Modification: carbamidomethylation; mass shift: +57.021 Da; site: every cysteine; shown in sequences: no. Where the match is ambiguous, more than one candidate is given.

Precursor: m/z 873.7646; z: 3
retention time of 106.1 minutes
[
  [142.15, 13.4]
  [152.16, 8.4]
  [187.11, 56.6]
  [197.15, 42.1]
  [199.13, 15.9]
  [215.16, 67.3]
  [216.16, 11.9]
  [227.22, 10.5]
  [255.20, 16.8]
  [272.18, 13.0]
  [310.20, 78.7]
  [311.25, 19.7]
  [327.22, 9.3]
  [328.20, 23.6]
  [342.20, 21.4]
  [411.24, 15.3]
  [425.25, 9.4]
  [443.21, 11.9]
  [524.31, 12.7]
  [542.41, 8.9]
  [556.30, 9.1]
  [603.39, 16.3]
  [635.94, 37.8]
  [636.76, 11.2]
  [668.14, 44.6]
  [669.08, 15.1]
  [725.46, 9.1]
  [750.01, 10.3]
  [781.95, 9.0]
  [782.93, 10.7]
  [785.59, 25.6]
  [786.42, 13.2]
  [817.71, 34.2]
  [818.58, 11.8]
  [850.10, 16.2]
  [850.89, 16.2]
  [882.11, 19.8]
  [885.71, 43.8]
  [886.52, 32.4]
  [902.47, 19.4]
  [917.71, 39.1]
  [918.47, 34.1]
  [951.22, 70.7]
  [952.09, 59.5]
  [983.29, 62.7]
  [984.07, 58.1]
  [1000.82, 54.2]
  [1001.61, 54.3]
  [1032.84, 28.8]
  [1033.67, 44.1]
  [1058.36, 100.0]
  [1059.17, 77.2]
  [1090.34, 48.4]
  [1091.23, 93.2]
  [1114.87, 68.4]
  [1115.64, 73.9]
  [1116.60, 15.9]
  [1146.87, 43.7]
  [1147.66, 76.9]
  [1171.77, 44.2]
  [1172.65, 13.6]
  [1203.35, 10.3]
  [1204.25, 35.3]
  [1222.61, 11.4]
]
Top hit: LTILDVMAEAIDRPDEM[Oxidation]SPYAPR
Confidence in the match: very high, 99%
Modified residues: oxidation on M17
Theoretical neutral mass: 2618.2720 Da
Share of listed intensity explained: 32%
Cleavages seen: 13 of 22
Protein match: Polyribonucleotide nucleotidyltransferase (pnp, A0QVQ5)
Residues the ladder does not order: L1-T2, R13-S18, P19-A21, P22-R23
Peak labels: 187.11 [a2] | 197.15 [b2-18] | 215.16 [b2] | 255.20 [y2-17] | 272.18 [y2] | 310.20 [b3-18] | 328.20 [b3] | 556.30 [b5] | 603.39 [y5] | 668.14 [y11(2+)] | 725.46 [y12(2+)] | 781.95 [y13(2+)] | 817.71 [y14(2+)] | 882.11 [y15(2+)] | 917.71 [y16(2+)] | 983.29 [y17(2+)] | 1032.84 [y18(2+)] | 1090.34 [y19(2+)] | 1146.87 [y20(2+)] | 1203.35 [y21(2+)]

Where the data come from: Biological source: Mycolicibacterium smegmatis. Sample conditions: material: whole cells; medium: Middlebrook 7H9; time: mid-exponential phase (OD600 0.8); genotype: nagA deletion mutant. Peptides were produced with trypsin as the protease. Spectrometer: Orbitrap Fusion. Fragment m/z values are accurate only to about 0.5.